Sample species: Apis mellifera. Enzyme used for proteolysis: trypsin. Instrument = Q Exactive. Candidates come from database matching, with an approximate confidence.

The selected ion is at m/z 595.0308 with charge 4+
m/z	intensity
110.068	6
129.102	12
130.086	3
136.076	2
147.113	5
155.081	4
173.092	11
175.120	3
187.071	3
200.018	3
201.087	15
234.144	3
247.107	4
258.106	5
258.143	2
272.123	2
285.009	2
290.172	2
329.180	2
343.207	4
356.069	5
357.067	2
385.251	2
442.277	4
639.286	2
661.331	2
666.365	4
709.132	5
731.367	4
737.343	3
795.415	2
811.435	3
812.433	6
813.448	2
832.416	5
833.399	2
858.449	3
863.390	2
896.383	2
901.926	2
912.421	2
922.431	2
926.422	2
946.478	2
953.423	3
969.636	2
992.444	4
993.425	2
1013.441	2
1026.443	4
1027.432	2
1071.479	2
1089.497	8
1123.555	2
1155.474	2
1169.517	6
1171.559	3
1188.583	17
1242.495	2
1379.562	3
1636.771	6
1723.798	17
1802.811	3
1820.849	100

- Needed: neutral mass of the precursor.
  Neutral mass = 4 × (m/z − 1.00728) = 2376.094 Da.

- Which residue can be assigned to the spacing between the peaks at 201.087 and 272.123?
  The spacing of 71.036 matches alanine (A), whose residue mass is 71.037.

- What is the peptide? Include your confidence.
  AEAEGVPSGERPTGEDESHVAPR (near certain, 99%)

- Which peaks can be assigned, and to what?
  - 175.120: y1
- 343.207: y3
- 442.277: y4
- 290.172: y5²⁺
- 666.365: y6
- 795.415: y7
- 1636.771: y15
- 1723.798: y16
- 1820.849: y17
- 201.087: b2
- 272.123: b3
- 639.286: y12-NH3²⁺
- 1802.811: y17-H2O
- 901.926: y17-H2O²⁺
- 173.092: a2
- 187.071: internal EG
- 258.106: internal AEG

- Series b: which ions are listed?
  b2 and b3.

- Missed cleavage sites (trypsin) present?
  The peptide contains none.